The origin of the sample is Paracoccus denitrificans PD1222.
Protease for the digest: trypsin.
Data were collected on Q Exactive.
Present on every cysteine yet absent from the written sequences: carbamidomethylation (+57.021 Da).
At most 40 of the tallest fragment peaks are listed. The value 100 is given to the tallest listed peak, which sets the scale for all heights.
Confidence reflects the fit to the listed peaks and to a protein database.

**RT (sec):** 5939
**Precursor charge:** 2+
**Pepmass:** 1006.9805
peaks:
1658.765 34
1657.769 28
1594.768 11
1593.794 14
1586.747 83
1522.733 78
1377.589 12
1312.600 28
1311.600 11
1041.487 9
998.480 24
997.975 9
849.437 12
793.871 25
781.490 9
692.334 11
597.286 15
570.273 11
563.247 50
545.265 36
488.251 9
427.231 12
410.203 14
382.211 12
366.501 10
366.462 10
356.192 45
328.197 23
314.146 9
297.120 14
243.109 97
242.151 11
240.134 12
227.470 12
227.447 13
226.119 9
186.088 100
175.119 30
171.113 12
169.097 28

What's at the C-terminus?
Arginine (R).

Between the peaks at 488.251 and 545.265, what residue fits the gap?
The spacing of 57.014 matches glycine (G), whose residue mass is 57.021.

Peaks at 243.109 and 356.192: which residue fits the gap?
Difference 113.083, in line with leucine or isoleucine (L/I) (residue mass 113.084).

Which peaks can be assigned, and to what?
169.097: int AP
171.113: int GI
175.119: y1
186.088: b2
242.151: int AGI
243.109: b3
328.197: a4
356.192: b4
410.203: b5-NH3
427.231: b5
488.251: y4
545.265: y5
692.334: y6
793.871: y13^2
997.975: precursor-H2O^2
998.480: precursor-NH3^2
1041.487: y8
1312.600: y11-CH4SO
1522.733: y13-CH4SO
1586.747: y13
1657.769: y14
1658.765: y14 13C

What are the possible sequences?
NAGIAPLTSM[Oxidation]YWFGPTDR
Probability: 99%

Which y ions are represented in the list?
y1, y4, y5, y6, y8, y13 and y14.

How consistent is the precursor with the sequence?
Taking 1006.9804 as the calculated m/z, the error equals +0.1 ppm.

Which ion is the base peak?
The ion observed at m/z 186.088 is b2. It represents the first 2 residues (NA), charge 1+.